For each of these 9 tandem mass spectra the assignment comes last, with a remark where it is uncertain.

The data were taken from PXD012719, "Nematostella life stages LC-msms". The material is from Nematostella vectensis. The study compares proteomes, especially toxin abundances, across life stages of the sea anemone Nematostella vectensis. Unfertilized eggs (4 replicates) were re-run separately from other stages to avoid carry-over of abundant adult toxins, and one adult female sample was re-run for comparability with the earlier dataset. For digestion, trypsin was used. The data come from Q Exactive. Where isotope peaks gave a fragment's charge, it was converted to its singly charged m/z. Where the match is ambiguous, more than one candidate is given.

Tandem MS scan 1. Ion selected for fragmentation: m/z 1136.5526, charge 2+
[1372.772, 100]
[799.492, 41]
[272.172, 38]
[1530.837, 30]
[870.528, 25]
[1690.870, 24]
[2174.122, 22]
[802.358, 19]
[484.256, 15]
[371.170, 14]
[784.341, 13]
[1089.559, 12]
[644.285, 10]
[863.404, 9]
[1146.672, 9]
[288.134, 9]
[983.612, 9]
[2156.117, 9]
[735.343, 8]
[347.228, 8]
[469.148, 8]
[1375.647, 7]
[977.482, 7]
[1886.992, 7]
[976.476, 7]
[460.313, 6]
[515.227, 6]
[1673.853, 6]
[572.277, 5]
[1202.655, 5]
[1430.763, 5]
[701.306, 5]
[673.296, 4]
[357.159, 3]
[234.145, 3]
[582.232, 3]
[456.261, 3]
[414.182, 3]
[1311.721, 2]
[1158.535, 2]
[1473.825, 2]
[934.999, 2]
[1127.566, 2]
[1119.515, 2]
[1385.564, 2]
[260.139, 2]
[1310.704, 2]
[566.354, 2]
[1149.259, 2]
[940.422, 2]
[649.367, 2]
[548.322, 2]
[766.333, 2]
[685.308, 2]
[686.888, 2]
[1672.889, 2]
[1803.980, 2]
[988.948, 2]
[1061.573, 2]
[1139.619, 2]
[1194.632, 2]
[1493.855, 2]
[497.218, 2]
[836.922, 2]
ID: no confident match

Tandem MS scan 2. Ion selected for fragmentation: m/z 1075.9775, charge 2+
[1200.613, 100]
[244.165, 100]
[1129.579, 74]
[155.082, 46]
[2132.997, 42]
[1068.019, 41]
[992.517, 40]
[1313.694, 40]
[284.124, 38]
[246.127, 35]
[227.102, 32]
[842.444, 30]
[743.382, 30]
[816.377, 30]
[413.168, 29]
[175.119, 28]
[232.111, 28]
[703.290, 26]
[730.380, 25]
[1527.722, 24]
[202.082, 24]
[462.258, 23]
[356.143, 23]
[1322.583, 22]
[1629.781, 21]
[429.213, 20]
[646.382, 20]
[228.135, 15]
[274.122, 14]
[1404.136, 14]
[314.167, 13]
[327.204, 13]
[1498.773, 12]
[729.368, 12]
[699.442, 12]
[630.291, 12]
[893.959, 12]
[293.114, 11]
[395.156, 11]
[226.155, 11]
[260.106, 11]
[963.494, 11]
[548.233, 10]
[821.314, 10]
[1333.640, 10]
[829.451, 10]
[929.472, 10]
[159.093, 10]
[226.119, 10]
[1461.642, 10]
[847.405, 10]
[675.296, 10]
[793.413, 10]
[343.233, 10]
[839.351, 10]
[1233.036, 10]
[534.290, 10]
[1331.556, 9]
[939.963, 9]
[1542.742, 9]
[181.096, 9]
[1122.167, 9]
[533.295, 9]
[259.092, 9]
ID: no reliable match

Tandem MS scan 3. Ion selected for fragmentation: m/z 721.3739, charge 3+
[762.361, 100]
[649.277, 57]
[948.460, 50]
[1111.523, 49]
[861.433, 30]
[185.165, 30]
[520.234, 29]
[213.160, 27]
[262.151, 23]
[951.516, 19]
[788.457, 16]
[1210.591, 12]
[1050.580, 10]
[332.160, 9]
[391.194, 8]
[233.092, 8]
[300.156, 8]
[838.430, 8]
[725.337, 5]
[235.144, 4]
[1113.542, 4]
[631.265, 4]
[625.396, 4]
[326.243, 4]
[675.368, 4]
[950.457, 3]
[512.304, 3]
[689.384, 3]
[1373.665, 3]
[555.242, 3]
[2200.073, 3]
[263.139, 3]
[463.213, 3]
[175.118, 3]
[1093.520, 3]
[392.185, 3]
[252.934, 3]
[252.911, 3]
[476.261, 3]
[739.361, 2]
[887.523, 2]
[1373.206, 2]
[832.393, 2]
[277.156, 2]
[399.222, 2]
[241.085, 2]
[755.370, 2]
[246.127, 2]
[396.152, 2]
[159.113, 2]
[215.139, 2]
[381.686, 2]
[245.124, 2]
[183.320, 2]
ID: VLLADLYYVYSVLEEESR isolated at M+1 (prob. 0.90)
Fragment annotation:
175.118,y1
185.165,a2
213.160,b2
235.144,internal YV-CO
245.124,y2-NH3
262.151,y2
263.139,internal YV
277.156,internal LY
300.156,internal LAD
326.243,b3
381.686,y6(2+)
391.194,y3
512.304,b5
520.234,y4
555.242,internal DLYY
625.396,b6
631.265,y5-H2O
649.277,y5
762.361,y6
788.457,b7
861.433,y7
948.460,y8
951.516,b8
1050.580,b9
1093.520,y9-H2O
1111.523,y9
1210.591,y10
1373.665,y11

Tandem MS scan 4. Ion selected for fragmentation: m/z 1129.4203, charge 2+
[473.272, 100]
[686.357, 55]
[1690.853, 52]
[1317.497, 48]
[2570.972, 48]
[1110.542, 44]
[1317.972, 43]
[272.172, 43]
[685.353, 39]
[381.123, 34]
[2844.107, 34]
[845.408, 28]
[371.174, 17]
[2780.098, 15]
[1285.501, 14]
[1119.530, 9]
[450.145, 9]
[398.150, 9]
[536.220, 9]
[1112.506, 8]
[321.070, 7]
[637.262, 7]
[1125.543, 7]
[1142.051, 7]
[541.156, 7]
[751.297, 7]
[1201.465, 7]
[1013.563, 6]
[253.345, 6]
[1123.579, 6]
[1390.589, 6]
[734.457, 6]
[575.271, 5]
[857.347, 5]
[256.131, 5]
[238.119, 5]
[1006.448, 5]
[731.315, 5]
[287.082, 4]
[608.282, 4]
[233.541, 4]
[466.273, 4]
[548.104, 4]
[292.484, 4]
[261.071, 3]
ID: no peptide assigned

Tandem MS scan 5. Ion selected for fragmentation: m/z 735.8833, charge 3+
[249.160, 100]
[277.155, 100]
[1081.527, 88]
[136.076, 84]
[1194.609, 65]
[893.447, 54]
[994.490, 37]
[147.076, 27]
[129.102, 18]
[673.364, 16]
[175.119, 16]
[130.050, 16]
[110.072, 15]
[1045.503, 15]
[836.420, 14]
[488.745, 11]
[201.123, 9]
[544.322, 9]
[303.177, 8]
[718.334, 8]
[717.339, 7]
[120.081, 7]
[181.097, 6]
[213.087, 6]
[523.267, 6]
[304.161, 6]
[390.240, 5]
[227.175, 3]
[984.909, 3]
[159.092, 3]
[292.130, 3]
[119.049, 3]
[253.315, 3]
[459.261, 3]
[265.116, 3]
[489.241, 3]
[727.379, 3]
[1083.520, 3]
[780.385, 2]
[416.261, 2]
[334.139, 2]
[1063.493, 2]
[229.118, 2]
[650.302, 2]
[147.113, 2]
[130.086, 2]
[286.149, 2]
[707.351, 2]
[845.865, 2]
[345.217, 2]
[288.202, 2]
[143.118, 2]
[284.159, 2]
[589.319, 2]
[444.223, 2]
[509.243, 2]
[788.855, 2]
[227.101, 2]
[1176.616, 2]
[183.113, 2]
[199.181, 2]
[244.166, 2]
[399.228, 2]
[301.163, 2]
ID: no confident match

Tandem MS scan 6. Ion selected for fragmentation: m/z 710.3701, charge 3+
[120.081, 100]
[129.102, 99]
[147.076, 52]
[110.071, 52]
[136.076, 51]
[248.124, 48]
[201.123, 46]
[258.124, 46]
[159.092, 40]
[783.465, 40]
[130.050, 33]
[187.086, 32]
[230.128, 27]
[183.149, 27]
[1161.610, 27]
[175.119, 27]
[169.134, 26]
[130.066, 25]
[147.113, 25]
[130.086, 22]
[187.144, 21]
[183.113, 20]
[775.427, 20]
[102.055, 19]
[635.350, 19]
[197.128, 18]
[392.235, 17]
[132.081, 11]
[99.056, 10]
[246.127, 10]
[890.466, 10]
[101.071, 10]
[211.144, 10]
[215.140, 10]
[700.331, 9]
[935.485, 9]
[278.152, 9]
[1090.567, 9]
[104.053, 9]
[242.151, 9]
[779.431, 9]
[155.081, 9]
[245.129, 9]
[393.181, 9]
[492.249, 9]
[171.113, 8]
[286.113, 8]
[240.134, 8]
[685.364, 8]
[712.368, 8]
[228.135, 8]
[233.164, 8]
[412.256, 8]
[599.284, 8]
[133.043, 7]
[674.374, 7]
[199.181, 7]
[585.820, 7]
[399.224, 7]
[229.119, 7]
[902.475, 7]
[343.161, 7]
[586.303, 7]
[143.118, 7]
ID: unknown

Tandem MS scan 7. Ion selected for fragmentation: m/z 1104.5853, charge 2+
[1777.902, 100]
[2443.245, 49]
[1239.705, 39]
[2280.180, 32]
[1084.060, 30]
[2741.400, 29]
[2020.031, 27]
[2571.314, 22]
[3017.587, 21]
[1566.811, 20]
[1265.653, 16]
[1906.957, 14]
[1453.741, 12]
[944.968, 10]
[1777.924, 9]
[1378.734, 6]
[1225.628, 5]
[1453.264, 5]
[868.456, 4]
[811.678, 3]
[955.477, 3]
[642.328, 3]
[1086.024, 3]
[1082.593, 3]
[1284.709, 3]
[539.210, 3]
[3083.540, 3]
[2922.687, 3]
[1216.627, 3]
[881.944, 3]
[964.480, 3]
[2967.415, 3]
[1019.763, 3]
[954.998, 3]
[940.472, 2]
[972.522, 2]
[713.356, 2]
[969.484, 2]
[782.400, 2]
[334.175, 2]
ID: none found

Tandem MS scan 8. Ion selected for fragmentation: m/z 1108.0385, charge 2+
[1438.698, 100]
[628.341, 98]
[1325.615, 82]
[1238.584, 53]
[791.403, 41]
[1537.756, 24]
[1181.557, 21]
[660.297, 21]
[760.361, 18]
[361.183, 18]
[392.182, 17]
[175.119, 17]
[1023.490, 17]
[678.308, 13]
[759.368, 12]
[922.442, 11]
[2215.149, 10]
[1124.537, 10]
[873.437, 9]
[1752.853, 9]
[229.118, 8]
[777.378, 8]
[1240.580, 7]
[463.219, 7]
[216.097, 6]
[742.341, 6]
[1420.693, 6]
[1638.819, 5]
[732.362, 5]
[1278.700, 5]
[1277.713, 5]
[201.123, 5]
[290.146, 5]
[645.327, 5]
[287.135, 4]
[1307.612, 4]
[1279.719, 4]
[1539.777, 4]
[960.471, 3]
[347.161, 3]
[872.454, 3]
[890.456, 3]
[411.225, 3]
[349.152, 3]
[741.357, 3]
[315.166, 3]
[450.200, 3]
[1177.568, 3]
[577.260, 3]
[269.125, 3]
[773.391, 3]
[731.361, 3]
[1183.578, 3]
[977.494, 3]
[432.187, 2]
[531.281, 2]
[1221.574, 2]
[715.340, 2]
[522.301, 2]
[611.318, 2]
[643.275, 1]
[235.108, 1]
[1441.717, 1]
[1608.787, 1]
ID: none found

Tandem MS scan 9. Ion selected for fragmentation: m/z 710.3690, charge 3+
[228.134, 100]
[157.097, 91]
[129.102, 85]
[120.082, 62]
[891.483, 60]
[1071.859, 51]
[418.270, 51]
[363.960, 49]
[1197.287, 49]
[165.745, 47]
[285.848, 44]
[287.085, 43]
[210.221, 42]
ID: NLGFAIIDEQHRFGVEQR (prob. 0.25); something else (prob. 0.75)
Fragment annotation:
120.082,immonium F
228.134,b2
891.483,y7